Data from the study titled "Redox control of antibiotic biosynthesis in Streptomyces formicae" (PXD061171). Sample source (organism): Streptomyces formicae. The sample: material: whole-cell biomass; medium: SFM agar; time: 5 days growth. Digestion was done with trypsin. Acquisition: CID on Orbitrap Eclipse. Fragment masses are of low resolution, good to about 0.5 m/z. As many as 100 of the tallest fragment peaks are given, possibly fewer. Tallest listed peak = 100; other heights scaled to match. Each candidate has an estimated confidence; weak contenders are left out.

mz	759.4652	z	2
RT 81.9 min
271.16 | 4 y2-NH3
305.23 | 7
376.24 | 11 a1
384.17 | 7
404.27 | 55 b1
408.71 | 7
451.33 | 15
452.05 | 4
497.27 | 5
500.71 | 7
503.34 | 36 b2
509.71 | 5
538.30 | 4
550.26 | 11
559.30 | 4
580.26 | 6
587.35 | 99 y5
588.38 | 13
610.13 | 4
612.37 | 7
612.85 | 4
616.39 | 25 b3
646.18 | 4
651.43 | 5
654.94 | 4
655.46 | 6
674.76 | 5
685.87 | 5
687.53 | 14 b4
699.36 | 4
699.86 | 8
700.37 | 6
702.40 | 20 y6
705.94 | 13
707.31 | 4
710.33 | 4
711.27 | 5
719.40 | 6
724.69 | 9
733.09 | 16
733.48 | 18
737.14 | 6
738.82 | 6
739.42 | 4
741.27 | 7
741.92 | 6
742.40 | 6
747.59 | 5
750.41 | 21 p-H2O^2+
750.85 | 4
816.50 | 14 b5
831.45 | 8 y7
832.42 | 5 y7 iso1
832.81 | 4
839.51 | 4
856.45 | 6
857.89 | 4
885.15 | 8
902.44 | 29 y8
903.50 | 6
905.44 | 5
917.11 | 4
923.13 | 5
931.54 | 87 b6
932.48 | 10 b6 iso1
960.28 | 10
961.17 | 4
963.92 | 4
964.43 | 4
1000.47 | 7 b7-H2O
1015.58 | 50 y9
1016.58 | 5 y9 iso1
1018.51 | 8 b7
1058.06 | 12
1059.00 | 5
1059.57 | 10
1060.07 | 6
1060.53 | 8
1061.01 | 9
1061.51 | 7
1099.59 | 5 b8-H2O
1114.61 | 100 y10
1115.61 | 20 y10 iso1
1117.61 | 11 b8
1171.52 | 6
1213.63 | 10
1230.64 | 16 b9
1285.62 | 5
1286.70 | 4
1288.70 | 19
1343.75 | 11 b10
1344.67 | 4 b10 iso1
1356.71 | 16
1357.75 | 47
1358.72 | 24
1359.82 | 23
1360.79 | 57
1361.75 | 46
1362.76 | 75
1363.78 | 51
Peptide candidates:
1) (tmtpro)-VVIAEDSVLLR [99%]
Calculated monoisotopic mass: 1516.9149 Da
Precursor error: +0.6 ppm
Explained intensity: 46%
Bonds covered: 10 of 10
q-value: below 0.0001
Neutral mass: 1516.916 Da